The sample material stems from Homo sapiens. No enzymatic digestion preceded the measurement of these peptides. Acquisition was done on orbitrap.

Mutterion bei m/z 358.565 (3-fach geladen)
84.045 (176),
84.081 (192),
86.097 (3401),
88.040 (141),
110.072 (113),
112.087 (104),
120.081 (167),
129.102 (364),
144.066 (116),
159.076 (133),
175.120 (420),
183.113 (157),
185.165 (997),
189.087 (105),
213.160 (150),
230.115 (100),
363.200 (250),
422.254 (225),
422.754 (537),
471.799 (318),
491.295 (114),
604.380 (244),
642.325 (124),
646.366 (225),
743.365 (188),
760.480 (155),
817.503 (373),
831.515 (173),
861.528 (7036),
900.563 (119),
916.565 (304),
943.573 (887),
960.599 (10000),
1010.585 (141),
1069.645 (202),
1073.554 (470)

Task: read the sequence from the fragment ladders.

Precursor (3+) at m/z 358.565: neutral mass 1072.673 Da.

y-ion ladder, read starting at the C-terminus, from H2O plus a proton (19.018):
y1 175.120: +156.102 = R
y3 363.200: +188.080 = a gap that may be G + M, or S + T (this step gives no order)
y4 491.295: +128.095 = K
y5 604.380: +113.085 = L/I
y6 760.480: +156.100 = R
y7 861.528: +101.048 = T
y8 960.599: +99.071 = V
Gap from the last y ion to MH+: 113.08 = L/I

These singly charged ions give only part of the sequence: LVTRLK<188.080>R. L = Leu or Ile.

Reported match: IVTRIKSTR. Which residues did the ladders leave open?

ST accounts for the 188.080 gap (calc. 188.080).
Its calculated mass is 1072.672 Da, and the precursor gives 1072.673.

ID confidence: 0.99
Fragment assignments: 84.08: immonium K-NH3, 86.10: immonium L/I, 112.09: immonium R-NH3, 175.12: y1, 185.17: a2, 189.09: int ST, 213.16: b2, 363.20: y3, 422.75: y7-NH3(2+), 471.80: y8-H2O(2+), 491.30: y4, 604.38: y5, 760.48: y6, 861.53: y7, 943.57: y8-NH3, 960.60: y8